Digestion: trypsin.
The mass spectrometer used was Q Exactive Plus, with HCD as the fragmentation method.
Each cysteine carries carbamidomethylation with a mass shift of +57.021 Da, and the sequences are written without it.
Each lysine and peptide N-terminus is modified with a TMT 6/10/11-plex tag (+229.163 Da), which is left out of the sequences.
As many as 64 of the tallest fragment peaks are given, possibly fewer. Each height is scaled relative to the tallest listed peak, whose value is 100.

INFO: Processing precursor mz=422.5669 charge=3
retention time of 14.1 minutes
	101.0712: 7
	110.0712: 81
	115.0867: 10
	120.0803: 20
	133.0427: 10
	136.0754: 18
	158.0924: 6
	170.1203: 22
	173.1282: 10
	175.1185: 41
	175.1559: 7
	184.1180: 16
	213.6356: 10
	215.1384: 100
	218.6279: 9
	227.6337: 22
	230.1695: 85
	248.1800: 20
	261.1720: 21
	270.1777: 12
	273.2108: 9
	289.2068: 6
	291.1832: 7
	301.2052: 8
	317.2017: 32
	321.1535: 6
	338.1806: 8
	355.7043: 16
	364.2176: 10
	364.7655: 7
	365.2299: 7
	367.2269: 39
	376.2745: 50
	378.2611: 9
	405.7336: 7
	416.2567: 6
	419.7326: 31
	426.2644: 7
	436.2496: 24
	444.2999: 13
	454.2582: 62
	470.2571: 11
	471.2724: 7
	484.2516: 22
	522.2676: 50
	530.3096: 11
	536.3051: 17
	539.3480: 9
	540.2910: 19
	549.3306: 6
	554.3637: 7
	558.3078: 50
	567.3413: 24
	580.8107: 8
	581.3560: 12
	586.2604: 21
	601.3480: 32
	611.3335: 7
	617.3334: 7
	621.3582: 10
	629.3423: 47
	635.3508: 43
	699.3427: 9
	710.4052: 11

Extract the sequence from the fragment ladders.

Precursor record: m/z 422.5669 | charge 3+ | neutral mass 1264.679 Da.

y ladder, read from the C-terminal end, beginning with water plus a proton (19.018):
y1 175.1185: +156.1007 = R
y2 338.1806: +163.0621 = Y
y4 586.2604: +248.0798 = a gap that could be M(+15.99) + T
y5 699.3427: +113.0823 = L/I
From the final y ion to the whole peptide (MH+): 566.34 = an unread stretch

Start at 1.007 (a proton) and follow the b series from the N-terminus:
b1 367.2269: +366.2196 = H with the terminal +229.16
b2 454.2582: +87.0313 = S
b3 567.3413: +113.0831 = L/I

That gives HSLL[248.0798 Da]YR; these steps do not settle the rest. Any L could be I.

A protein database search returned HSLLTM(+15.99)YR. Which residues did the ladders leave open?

- TM(+15.99): calculated 248.083, observed 248.0798
Peptide mass: 1264.680 Da (calculated).

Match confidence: 0.99
What each peak is: {"110.0712": "imm H", "136.0754": "imm Y", "158.0924": "y(1)-NH3+", "175.1185": "y(1)+", "184.1180": "b(1)++", "218.6279": "b(2)-H2O++", "227.6337": "b(2)++", "230.1695": "intact tag", "321.1535": "y(2)-NH3+", "338.1806": "y(2)+", "367.2269": "b(1)+", "426.2644": "a(2)+", "436.2496": "b(2)-H2O+", "454.2582": "b(2)+", "522.2676": "y(4)-CH4SO+", "539.3480": "a(3)+", "549.3306": "b(3)-H2O+", "567.3413": "b(3)+", "586.2604": "y(4)+", "635.3508": "y(5)-CH4SO+", "699.3427": "y(5)+"}